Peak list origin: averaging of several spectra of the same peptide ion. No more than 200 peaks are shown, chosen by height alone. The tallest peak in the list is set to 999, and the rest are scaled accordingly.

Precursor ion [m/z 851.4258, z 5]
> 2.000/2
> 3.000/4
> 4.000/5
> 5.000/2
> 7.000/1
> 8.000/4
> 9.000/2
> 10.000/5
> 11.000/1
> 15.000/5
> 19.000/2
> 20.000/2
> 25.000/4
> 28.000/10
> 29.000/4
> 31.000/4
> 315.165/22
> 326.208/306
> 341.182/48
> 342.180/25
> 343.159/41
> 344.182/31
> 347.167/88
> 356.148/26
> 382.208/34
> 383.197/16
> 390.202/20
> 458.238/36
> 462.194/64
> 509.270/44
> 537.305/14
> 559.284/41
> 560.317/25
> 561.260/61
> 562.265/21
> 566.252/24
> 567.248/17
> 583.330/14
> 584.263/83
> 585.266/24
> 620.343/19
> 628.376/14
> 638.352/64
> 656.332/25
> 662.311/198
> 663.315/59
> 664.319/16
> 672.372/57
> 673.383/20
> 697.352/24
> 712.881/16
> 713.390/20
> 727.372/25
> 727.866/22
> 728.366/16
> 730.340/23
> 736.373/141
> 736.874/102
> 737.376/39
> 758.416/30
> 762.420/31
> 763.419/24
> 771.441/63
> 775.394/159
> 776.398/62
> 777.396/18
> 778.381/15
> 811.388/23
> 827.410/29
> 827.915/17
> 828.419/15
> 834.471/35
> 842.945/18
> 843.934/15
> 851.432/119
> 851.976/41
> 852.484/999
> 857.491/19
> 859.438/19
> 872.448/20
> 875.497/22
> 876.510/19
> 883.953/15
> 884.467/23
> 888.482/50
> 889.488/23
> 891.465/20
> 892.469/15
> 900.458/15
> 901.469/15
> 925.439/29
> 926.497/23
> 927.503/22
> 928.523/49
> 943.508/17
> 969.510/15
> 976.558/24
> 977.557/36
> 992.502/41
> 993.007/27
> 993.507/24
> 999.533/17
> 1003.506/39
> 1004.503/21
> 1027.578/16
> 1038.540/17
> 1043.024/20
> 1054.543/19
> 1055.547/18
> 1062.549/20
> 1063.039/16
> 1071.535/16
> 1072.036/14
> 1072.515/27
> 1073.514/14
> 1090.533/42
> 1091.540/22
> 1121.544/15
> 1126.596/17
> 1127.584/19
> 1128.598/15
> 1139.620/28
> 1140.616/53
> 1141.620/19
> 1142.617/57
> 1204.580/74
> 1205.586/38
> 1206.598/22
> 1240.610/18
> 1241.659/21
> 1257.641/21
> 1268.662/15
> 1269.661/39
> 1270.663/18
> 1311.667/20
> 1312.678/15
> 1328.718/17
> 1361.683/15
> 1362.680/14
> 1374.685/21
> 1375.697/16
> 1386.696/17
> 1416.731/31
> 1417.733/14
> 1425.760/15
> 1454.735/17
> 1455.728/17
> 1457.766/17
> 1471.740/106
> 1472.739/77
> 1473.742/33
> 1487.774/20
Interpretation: DNLPEELNFKPVADAIFNGGLVGENGAPGINSDIITVDGDR, probable, 90%
Modifications: none; Molecular formula: C185H290N50O65; Species: Escherichia coli
Assigned peaks:
mz,ion
347.167,y3
462.194,y4
561.260,y5
662.311,y6
775.394,y7
888.482,y8
1003.506,y9
1090.533,y10
1204.580,y11
1374.685,y13
1471.740,y14
736.373,y14(2+)
828.419,y40(5+)
343.159,b3
811.388,b7
827.410,b15(2+)
883.953,b16(2+)
1043.024,b19(2+)
1071.535,b20(2+)
727.372,y14-H2O(2+)
315.165,a3
851.432,p(5+)
342.180,internal NGGL
356.148,internal PEE
382.208,internal PGIN
383.197,internal PVAD
584.263,internal PGINSD
730.340,internal PEELNF
562.265,y5 iso1
585.266,internal PGINSD iso1
663.315,y6 iso1
664.319,y6 iso2
727.866,y14-H2O(2+) iso1
728.366,y14-H2O(2+) iso2
736.874,y14(2+) iso1
737.376,y14(2+) iso2
776.398,y7 iso1
777.396,y7 iso2
827.915,b15(2+) iso1
884.467,b16(2+) iso1
889.488,y8 iso1
1004.503,y9 iso1
1072.036,b20(2+) iso1
1091.540,y10 iso1
1205.586,y11 iso1
1206.598,y11 iso2
1375.697,y13 iso1
1472.739,y14 iso1
1473.742,y14 iso2

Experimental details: The biological source of the sample is Escherichia coli. Ions fragmented via HCD.